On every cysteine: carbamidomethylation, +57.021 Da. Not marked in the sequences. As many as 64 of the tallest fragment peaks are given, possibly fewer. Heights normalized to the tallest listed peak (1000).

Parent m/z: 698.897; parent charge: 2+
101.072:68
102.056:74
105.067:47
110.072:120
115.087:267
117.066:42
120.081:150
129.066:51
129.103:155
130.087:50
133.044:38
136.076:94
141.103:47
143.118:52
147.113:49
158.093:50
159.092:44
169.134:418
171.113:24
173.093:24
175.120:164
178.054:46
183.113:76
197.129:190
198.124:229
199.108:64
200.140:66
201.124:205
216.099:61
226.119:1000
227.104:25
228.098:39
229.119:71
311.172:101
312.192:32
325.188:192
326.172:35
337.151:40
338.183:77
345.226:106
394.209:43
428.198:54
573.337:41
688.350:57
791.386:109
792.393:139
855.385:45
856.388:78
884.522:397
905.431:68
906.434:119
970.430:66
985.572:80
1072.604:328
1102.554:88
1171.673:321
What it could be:
1) PQVSTPTLVEIGR (confidence 0.99)
Share of listed intensity explained: 53%; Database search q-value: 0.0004; From protein: Albumin (ALB, P35747); Residues: 439-451; Residues whose order the peaks leave open: P1-Q2, P6-L8, V9-E10, I11-G12
Annotated peaks: b2 = 226.119, y8 = 884.522, y10 = 1072.604, y11 = 1171.673, a2 = 198.124, internal VE-CO = 201.124, b3 = 325.188, y1 = 175.120, y3 = 345.226, y9 = 985.572, immonium E = 102.056, internal VE = 229.119, immonium Q = 101.072, internal TP = 199.108, internal IG-CO = 143.118, y1-NH3 = 158.093, b4-H2O = 394.209, y5 = 573.337, internal PTL = 312.192, internal IG = 171.113

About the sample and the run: Sample organism: Equus caballus. Sample details: material: synovial fluid; extract: native (no depletion). The digest was prepared with trypsin. The instrument used was Q Exactive.